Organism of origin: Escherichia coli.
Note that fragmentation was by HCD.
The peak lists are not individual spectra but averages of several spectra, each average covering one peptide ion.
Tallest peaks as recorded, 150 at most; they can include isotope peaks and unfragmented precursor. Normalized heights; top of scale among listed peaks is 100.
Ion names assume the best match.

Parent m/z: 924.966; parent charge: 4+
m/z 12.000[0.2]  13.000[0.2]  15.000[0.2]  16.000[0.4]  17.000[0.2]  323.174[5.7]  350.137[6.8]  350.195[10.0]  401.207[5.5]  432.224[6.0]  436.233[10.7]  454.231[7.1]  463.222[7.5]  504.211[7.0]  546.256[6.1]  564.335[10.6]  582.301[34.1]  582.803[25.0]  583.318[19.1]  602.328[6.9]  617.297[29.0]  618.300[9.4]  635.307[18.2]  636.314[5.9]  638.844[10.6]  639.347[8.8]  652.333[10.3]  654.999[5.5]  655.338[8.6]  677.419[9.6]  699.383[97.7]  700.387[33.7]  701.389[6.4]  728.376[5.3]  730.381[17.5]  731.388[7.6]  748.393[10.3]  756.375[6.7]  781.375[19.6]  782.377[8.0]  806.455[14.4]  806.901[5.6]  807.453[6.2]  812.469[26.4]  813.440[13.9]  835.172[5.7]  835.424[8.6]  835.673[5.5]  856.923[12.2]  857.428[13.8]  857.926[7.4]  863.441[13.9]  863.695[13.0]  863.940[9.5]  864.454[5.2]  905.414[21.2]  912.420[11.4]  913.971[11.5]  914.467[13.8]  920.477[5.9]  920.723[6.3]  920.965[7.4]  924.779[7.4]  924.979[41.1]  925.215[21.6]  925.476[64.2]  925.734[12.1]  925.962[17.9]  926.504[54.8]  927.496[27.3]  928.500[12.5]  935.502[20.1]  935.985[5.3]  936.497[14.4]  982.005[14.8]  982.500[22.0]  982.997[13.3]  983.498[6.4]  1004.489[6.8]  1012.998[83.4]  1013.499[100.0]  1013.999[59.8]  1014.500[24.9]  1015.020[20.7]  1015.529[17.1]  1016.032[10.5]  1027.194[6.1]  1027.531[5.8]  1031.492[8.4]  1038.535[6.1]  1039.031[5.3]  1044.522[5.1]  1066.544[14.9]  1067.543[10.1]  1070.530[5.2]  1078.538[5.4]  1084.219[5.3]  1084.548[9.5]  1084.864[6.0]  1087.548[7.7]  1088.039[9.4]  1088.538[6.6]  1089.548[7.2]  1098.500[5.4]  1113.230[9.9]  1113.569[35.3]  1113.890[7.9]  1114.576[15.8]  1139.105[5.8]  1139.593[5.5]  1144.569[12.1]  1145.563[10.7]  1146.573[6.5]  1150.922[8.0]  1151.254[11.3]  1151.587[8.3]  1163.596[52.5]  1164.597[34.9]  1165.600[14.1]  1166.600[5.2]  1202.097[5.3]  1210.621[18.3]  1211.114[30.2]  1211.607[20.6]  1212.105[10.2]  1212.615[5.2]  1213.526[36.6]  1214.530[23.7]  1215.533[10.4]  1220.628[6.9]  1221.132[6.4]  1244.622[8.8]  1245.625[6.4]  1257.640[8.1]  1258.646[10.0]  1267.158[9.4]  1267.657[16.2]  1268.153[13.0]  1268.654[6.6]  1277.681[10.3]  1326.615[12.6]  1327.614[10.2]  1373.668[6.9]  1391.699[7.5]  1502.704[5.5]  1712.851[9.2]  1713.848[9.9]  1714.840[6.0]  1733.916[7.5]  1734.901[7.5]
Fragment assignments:
925.476  precursor⁴⁺ 13C2
924.979  precursor⁴⁺
1113.569  y29³⁺ 13C
1211.114  b22²⁺ 13C
927.496  b17-NH3²⁺
982.500  y16²⁺
925.215  precursor⁴⁺ 13C
1211.607  b22²⁺ 13C2
1210.621  b22²⁺
1267.657  b23²⁺ 13C
863.441  y30⁴⁺
914.467  y15²⁺ 13C
982.997  y16²⁺ 13C
863.695  y30⁴⁺ 13C
1268.153  b23²⁺ 13C2
1144.569  b11
925.734  precursor⁴⁺ 13C3
913.971  y15²⁺
1151.254  y30³⁺ 13C
1145.563  b11 13C
1277.681  y10
1212.105  b22²⁺ 13C3
1258.646  b23-NH3²⁺
1113.230  y29³⁺
1084.548  y28³⁺ 13C
863.940  y30⁴⁺ 13C2
1267.158  b23²⁺
655.338  y16³⁺
835.424  y29⁴⁺ 13C
1031.492  b10
1151.587  y30³⁺ 13C2
1257.640  b12
1150.922  y30³⁺
1113.890  y29³⁺ 13C2
1087.548  b29³⁺
1734.901  b16 13C
1733.916  b16
920.965  precursor-NH3⁴⁺ 13C
1220.628  y20²⁺
756.375  b7
1268.654  b23²⁺ 13C3
1146.573  b11 13C2
983.498  y16²⁺ 13C2
1221.132  y20²⁺ 13C
920.723  precursor-NH3⁴⁺
920.477  precursor-H2O⁴⁺
1139.105  y19²⁺
835.172  y29⁴⁺
806.901  y13²⁺
1139.593  y19²⁺ 13C
835.673  y29⁴⁺ 13C2
728.376  a7
935.985  b17²⁺
1202.097  b22-NH3²⁺
1084.219  y28³⁺
Peptide candidates:
1. FVLSN(deam)GHGSMLIYSLLHLTGYDLPMEELKN(deam)FR (prob. 90%)
PTMs: deamidation on N5 and deamidation on N30 | Theoretical neutral mass: 3695.8368 Da | Explained intensity: 32% | Source protein: Transketolase 1 (tktA, P27302) | Species: Escherichia coli | Residues whose order the peaks leave open: F1-V2, N5-H7, G8-M10, S14-L16, L18-T19, G20-D22, P24-K29, N30-R32